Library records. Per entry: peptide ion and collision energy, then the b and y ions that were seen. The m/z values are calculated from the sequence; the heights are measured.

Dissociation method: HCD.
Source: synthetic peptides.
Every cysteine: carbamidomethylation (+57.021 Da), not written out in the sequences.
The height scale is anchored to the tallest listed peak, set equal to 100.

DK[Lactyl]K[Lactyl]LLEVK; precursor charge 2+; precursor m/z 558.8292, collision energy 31
147.113	62	y1
246.181	68	y2
316.150	48	b2
375.224	29	y3
488.308	40	y4
501.316	10	y7^2
516.266	64	b3
601.392	59	y5
629.350	15	b4
742.435	7	b5
801.508	100	y6
871.477	5	b6
970.546	1	b7
1001.624	1	y7

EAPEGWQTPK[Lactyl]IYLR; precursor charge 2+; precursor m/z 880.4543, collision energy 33
175.119	28	y1
201.087	13	b2
288.203	6	y2
298.140	5	b3
451.266	22	y3
484.204	3	b5
564.350	9	y4
670.283	3	b6
764.466	3	y5
780.414	17	y12^2
861.519	100	y6
962.567	65	y7
1090.625	69	y8
1276.705	23	y9
1333.726	54	y10
1462.769	15	y11
1559.822	10	y12

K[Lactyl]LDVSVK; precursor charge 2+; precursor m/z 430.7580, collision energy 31
147.113	73	y1
216.644	2	y4^2
246.181	15	y2
314.207	20	b2
333.213	26	y3
429.234	25	b3
432.282	36	y4
528.303	6	b4
547.309	100	y5
615.335	5	b5
660.393	60	y6
714.403	7	b6